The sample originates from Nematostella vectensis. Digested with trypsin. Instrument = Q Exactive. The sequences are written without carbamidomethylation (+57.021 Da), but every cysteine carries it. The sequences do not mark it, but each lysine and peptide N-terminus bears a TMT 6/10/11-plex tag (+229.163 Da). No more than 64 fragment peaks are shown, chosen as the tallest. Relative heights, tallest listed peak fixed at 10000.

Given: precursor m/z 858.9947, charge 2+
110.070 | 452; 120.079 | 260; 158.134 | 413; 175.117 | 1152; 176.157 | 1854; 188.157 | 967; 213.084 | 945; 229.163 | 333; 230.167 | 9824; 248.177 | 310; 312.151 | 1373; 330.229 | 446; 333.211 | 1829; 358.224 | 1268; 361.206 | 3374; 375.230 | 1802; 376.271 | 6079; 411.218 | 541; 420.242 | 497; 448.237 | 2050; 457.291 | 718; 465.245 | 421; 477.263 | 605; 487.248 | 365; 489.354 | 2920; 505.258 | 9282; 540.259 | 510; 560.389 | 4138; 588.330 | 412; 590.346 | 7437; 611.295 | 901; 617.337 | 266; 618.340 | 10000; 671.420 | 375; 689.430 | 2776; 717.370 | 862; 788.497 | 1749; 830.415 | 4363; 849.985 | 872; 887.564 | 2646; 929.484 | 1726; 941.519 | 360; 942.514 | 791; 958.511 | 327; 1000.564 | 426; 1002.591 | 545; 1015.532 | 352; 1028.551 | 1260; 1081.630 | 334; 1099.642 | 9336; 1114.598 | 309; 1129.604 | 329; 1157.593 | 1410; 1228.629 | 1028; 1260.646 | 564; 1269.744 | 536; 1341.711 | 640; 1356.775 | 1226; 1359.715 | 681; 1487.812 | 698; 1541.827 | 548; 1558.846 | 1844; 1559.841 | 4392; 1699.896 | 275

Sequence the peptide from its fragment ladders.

The precursor sits at m/z 858.9947 with charge 2+, so the neutral mass is 1715.975 Da.

Starting from water plus a proton (19.018), the y series reads from the C-terminus:
y1 376.271: +357.253 = K(+229.16)
y2 489.354: +113.083 = L/I
y3 560.389: +71.035 = A
y4 689.430: +129.041 = E
y5 788.497: +99.067 = V
y6 887.564: +99.067 = V
y7 1002.591: +115.027 = D
y8 1099.642: +97.051 = P
y10 1269.744: +170.102 = a gap that may be A + V, or G + L/I (this step gives no order)
y11 1356.775: +87.031 = S
The whole peptide (MH+) lies 360.21 above the last y ion, matching M with the terminal +229.16

Stepping through the b ions from the N-terminus, beginning from a proton (1.007):
b1 361.206: +360.199 = M with the terminal +229.16
b2 448.237: +87.031 = S
b3 505.258: +57.021 = G
b4 618.340: +113.082 = L/I
b6 830.415: +212.075 = a gap that may be D + P (this step gives no order)
b7 929.484: +99.069 = V
b8 1028.551: +99.067 = V
b9 1157.593: +129.042 = E
b10 1228.629: +71.036 = A
b11 1341.711: +113.082 = L/I
Whole peptide (MH+, less water) minus the last b ion: 357.26 = K(+229.16)

We match the spectrum to MSGIPDVVEALK, calculated mass 1715.990 Da. The mass differences alone cannot distinguish L from I.

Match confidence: 99%
What each peak is:
m/z 213.084: int PD
m/z 230.167: tag ion
m/z 312.151: int PDV
m/z 333.211: a1
m/z 361.206: b1
m/z 376.271: y1
m/z 411.218: int PDVV
m/z 420.242: a2
m/z 448.237: b2
m/z 477.263: a3
m/z 487.248: b3-18
m/z 489.354: y2
m/z 505.258: b3
m/z 540.259: int PDVVE
m/z 560.389: y3
m/z 590.346: a4
m/z 611.295: int PDVVEA
m/z 618.340: b4
m/z 671.420: y4-18
m/z 689.430: y4
m/z 788.497: y5
m/z 830.415: b6
m/z 849.985: precursor-18^2
m/z 887.564: y6
m/z 929.484: b7
m/z 1002.591: y7
m/z 1028.551: b8
m/z 1081.630: y8-18
m/z 1099.642: y8
m/z 1129.604: a9
m/z 1157.593: b9
m/z 1228.629: b10
m/z 1269.744: y10
m/z 1341.711: b11
m/z 1356.775: y11